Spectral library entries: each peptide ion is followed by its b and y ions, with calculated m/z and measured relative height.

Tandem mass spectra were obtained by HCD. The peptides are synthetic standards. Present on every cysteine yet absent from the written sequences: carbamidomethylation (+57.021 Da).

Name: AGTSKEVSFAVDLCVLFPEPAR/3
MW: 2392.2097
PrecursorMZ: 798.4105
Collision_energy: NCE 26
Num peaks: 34
175.12 50 y1
285.16 60 y5++
343.21 140 y3
358.69 60 y6++
445.24 10 b5
454.23 20 b9++
472.25 40 y4
489.75 70 b10++
539.28 60 b11++
544.78 20 y9++
569.30 999 y5
574.28 20 b6
596.80 220 b12++
653.34 110 b13++
673.35 110 b7
716.37 859 y6
733.35 130 b14++
760.38 40 b8
782.89 80 b15++
829.46 579 y7
839.43 40 b16++
907.45 90 b9
928.53 180 y8
975.00 10 y17++
978.49 130 b10
1077.56 110 b11
1088.56 220 y9
1192.58 160 b12
1201.64 30 y10
1305.67 90 b13
1316.67 60 y11
1465.70 30 b14
1564.77 20 b15
1677.85 20 b16

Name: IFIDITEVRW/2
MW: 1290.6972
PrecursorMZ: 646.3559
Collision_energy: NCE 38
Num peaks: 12
205.10 20 y1
261.16 749 b2
361.20 100 y2
374.24 20 b3
460.27 420 y3
489.27 80 b4
589.31 150 y4
690.36 579 y5
803.44 689 y6
918.47 999 y7
1031.55 849 y8
1178.62 210 y9

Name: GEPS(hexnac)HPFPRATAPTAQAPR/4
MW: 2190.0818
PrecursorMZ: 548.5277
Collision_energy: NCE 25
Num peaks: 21
175.12 20 y1
187.07 250 b2
236.14 20 y4++
271.66 20 y5++
272.17 20 y2
343.21 130 y3
370.71 90 y7++
471.27 230 y4
492.27 679 y10++
539.96 210 y15+++
542.30 170 y5
618.84 110 y12++
643.35 50 y6
669.01 310 y17+++
692.38 50 y13++
726.35 90 b12++
740.40 90 y7
740.90 999 y14++
809.43 90 y15++
825.40 30 b14++
860.92 20 b15++

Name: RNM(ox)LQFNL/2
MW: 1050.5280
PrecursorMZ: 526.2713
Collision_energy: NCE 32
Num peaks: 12
132.10 110 y1
246.14 160 y2
266.14 80 b4++
271.15 40 b2
330.17 170 b5++
393.21 30 y3
403.70 50 b6++
418.19 420 b3
531.27 519 b4
659.33 999 b5
806.40 310 b6
920.44 160 b7

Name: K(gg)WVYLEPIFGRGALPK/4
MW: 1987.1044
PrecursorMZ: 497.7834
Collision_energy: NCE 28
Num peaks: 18
147.11 10 y1
244.17 130 y2
349.72 30 y7++
352.55 280 y10+++
423.25 120 y8++
429.22 50 b2
479.80 70 y9++
528.32 999 y10++
592.84 140 y11++
649.39 100 y12++
691.36 210 b4
698.43 10 y7
730.92 100 y13++
804.44 170 b5
845.50 60 y8
933.48 60 b6
958.58 10 y9
1055.64 20 y10

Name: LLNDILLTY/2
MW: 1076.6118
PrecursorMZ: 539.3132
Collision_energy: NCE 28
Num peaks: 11
182.08 899 y1
227.18 190 b2
283.13 999 y2
341.22 20 b3
396.21 70 y3
456.25 280 b4
509.30 30 y4
569.33 340 b5
682.41 470 b6
795.50 140 b7
896.55 70 b8

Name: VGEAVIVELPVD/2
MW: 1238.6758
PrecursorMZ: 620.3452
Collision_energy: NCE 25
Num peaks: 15
134.04 100 y1
233.11 50 y2
286.14 30 b3
330.17 999 y3
357.18 130 b4
443.25 190 y4
456.25 210 b5
569.33 240 b6
572.29 60 y5
668.40 90 b7
671.36 110 y6
784.45 60 y7
797.44 260 b8
910.52 400 b9
1007.58 50 b10

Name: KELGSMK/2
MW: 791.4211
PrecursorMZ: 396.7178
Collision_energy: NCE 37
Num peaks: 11
147.11 999 y1
258.14 523 b2
278.15 571 y2
365.19 309 y3
371.23 48 b3
422.21 571 y4
428.25 48 b4
515.28 71 b5
535.29 523 y5
646.32 262 b6
664.33 333 y6

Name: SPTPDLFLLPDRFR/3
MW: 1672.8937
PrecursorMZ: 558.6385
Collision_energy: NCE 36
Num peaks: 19
175.12 70 y1
185.09 310 b2
239.65 50 y3++
286.14 70 b3
322.19 60 y2
345.69 50 y5++
402.23 60 y6++
458.77 110 y7++
478.29 190 y3
532.31 240 y8++
588.85 749 y9++
646.36 350 y10++
690.37 150 y5
694.89 999 y11++
745.41 210 y12++
750.40 30 b13++
793.94 20 y13++
803.45 70 y6
916.54 40 y7

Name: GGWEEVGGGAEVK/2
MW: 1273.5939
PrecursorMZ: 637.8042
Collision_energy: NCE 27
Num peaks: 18
147.11 70 y1
246.18 90 y2
301.13 280 b3
375.22 40 y3
430.17 170 b4
446.26 20 y4
503.28 50 y5
559.21 180 b5
560.30 160 y6
580.78 70 y11++
617.33 999 y7
658.28 110 b6
715.30 20 b7
716.39 450 y8
845.44 380 y9
974.48 250 y10
1029.43 10 b11
1128.50 20 b12

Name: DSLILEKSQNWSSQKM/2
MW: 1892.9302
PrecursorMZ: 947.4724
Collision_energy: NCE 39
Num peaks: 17
203.07 372 b2
278.15 509 y2
316.15 999 b3
406.21 39 y3
429.23 470 b4
493.24 118 y4
580.28 137 y5
612.30 20 y10++
671.36 39 b6
766.36 78 y6
880.40 98 y7
886.49 98 b8
1095.49 78 y9
1128.59 20 b10
1223.58 59 y10
1352.63 39 y11
1465.71 20 y12